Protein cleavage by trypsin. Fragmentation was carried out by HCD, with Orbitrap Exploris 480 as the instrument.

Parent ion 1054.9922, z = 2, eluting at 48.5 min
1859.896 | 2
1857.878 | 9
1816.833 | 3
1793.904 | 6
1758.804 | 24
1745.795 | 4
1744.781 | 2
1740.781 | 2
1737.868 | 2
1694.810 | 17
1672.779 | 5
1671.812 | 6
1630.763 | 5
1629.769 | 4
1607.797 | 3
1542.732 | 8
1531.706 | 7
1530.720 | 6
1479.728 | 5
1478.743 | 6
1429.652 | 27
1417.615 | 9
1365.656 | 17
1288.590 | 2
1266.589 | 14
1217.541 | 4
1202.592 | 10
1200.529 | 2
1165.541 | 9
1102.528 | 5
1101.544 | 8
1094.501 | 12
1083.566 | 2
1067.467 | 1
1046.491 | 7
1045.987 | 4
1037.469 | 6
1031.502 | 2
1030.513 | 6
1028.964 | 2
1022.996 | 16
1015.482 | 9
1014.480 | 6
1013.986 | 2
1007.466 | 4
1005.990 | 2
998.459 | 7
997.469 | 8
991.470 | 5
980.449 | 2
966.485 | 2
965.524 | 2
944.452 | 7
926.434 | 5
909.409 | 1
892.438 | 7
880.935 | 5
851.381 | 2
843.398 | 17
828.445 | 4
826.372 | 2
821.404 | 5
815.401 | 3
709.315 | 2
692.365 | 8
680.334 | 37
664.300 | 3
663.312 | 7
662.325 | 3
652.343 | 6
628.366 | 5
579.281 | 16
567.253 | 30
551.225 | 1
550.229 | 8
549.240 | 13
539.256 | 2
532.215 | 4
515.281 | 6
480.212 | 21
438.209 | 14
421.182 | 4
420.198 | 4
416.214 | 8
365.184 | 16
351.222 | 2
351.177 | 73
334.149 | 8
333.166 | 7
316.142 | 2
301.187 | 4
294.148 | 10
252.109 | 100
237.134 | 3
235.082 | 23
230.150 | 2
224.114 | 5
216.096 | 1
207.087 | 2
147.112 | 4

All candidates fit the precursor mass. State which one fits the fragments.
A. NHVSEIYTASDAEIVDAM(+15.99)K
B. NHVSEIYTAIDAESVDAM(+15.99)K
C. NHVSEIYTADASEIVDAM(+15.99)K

Pick A, NHVSEIYTASDAEIVDAM(+15.99)K.

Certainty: 99%
Assigned peaks: 147.11: y1+ | 224.11: a2+ | 230.15: y2-CH4SO+ | 235.08: b2-NH3+ | 237.13: int(HV) | 252.11: b2+ | 294.15: y2+ | 301.19: y3-CH4SO+ | 333.17: b3-H2O+ | 334.15: b3-NH3+ | 351.18: b3+ | 365.18: y3+ | 416.21: y4-CH4SO+ | 420.20: b4-H2O+ | 421.18: b4-NH3+ | 438.21: b4+ | 480.21: y4+ | 515.28: y5-CH4SO+ | 539.26: a5+ | 549.24: b5-H2O+ | 550.23: b5-NH3+ | 567.25: b5+ | 579.28: y5+ | 628.37: y6-CH4SO+ | 652.34: a6+ | 662.33: b6-H2O+ | 663.31: b6-NH3+ | 680.33: b6+ | 692.37: y6+ | 709.32: b13++ | 815.40: a7+ | 821.40: y7+ | 826.37: b7-NH3+ | 828.45: y8-CH4SO+ | 843.40: b7+ | 892.44: y8+ | 926.43: b8-H2O+ | 944.45: b8+ | 997.47: b9-H2O+ | 998.46: b9-NH3+ | 1007.47: y9+ | 1015.48: b9+ | 1023.00: prec-CH4SO++ | 1045.99: prec-H2O++ | 1046.49: prec-NH3++ | 1094.50: y10+ | 1101.54: y11-CH4SO+ | 1165.54: y11+ | 1202.59: y12-CH4SO+ | 1217.54: b11+ | 1266.59: y12+ | 1288.59: b12+ | 1365.66: y13-CH4SO+ | 1417.62: b13+ | 1429.65: y13+ | 1478.74: y14-CH4SO+ | 1530.72: b14+ | 1542.73: y14+ | 1629.77: b15+ | 1630.76: b15+ isotope | 1694.81: y16-CH4SO+ | 1740.78: y16-H2O+ | 1744.78: b16+ | 1758.80: y16+ | 1857.88: y17+